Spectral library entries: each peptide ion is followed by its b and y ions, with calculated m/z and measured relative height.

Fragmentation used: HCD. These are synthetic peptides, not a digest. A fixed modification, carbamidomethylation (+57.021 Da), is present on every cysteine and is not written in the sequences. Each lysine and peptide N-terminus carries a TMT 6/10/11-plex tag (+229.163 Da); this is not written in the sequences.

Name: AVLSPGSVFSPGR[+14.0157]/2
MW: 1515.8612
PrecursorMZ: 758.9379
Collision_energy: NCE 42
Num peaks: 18
189.135 260 y1
246.156 20 y2
301.207 999 b1
343.209 150 y3
400.276 689 b2
430.241 60 y4
513.360 310 b3
577.309 40 y5
600.392 250 b4
676.378 20 y6
754.466 20 b6
763.410 10 y7
820.431 20 y8
841.498 70 b7
917.484 70 y9
940.567 30 b8
1004.516 30 y10
1117.600 20 y11

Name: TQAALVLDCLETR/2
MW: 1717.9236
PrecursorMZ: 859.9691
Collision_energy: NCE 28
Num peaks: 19
175.119 270 y1
276.167 609 y2
331.218 300 b1
459.276 220 b2
530.314 220 b3
601.351 340 b4
678.324 999 y5
714.435 240 b5
793.351 130 y6
813.503 400 b6
906.435 180 y7
926.587 130 b7
1005.503 180 y8
1041.614 579 b8
1118.587 150 y9
1189.625 120 y10
1260.662 120 y11
1388.720 120 y12
1443.771 80 b11

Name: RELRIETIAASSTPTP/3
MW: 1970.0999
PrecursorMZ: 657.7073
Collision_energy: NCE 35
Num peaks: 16
116.071 999 y1
217.118 100 y2
314.171 220 y3
386.271 30 b1
392.753 20 b4++
513.817 110 b6++
515.314 60 b2
564.340 90 b7++
620.882 70 b8++
656.401 230 b9++
691.919 260 b10++
735.435 210 b11++
778.952 250 b12++
829.475 460 b13++
878.002 60 b14++
928.526 160 b15++

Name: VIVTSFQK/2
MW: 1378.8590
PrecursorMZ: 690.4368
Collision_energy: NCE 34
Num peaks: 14
329.239 999 b1
376.276 410 y1
442.323 729 b2
504.334 210 y2
541.391 380 b3
642.439 200 b4
651.403 200 y3
729.471 160 b5
738.435 270 y4
839.482 470 y5
876.539 60 b6
938.551 370 y6
1004.598 80 b7
1051.635 370 y7

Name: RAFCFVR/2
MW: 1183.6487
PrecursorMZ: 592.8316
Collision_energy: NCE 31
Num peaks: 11
175.119 999 y1
274.187 50 y2
382.707 30 b4++
386.271 210 b1
421.256 50 y3
456.242 90 b5++
505.776 260 b6++
728.355 50 y5
799.392 370 y6
911.476 140 b5
1010.544 519 b6